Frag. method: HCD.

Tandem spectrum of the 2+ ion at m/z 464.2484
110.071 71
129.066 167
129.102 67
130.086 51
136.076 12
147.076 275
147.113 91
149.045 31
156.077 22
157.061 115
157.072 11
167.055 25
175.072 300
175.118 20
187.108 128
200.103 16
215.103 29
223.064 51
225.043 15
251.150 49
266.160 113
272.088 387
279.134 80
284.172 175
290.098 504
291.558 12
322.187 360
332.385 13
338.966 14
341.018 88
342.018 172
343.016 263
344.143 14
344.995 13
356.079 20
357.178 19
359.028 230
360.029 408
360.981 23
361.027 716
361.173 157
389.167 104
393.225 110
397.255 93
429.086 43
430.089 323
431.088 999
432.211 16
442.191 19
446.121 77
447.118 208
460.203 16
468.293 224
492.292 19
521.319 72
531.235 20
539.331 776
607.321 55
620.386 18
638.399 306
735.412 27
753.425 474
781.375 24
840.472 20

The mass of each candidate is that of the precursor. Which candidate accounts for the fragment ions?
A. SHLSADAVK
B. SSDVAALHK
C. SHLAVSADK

SSDVAALHK, candidate B. Per candidate, the matched b and y ions number 3 for A, 12 for B and 3 for C.

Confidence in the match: secure
Explained peaks: y1 at 147.113 | y2 at 284.172 | y3 at 397.255 | y4 at 468.293 | y5 at 539.331 | y6 at 638.399 | y7 at 753.425 | b2 at 175.072 | b3 at 290.098 | b4 at 389.167 | b5 at 460.203 | b6 at 531.235 | y1-H2O at 129.102 | y1-NH3 at 130.086 | y2-H2O at 266.160 | y7-H2O at 735.412 | b2-H2O at 157.061 | b3-H2O at 272.088 | b5-H2O at 442.191 | a2 at 147.076 | a4 at 361.173 | a5 at 432.211 | internal DV-CO at 187.108 | internal DV at 215.103 | internal LH at 251.150 | internal ALH at 322.187 | internal DVAA at 357.178 | internal AALH at 393.225 | immonium H at 110.071